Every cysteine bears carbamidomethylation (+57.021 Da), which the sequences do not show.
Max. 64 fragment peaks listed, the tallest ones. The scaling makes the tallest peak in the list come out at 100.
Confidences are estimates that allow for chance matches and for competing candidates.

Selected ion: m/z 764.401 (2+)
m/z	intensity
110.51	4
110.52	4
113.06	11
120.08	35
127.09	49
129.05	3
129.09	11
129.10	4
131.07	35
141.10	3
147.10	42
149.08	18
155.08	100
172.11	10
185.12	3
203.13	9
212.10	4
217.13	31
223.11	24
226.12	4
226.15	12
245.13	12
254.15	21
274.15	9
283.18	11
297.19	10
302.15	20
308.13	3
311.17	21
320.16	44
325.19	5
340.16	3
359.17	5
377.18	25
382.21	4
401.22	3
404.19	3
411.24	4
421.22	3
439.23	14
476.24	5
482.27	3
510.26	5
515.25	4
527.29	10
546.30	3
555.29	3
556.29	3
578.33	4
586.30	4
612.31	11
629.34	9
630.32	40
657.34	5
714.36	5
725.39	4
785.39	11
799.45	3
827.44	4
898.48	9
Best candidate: APGVGGAFAGIPGVGPFG (99%)
Modified residues: none
Chemical formula: C72H106N18O19
Calculated monoisotopic mass: 1526.7882 Da
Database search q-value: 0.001
Taxon: Homo sapiens
Peptide ends: one end was not made by the enzyme
Labelled peaks:
320.16,y3
630.32,y7
120.08,imm. F
377.18,y4
223.11,y2
311.17,PGVG internal
254.15,PGV internal
302.15,y3-H2O
439.23,b6
785.39,b10
297.19,a4
629.34,a8
898.48,b11
657.34,b8
510.26,b7
325.19,b4
359.17,y4-H2O
476.24,y5
411.24,a6
382.21,b5
226.12,b3
421.22,b6-H2O
482.27,a7
401.22,VGPF internal
555.29,PGVGPF internal
141.10,a2

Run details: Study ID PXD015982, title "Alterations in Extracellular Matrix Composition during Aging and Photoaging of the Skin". The sample was taken from Homo sapiens. Sample details: material: skin, forearm (sun-exposed); extract: insoluble ECM fraction (CNBr digest). Digestion protease: trypsin. The spectra were recorded on LTQ Orbitrap Velos.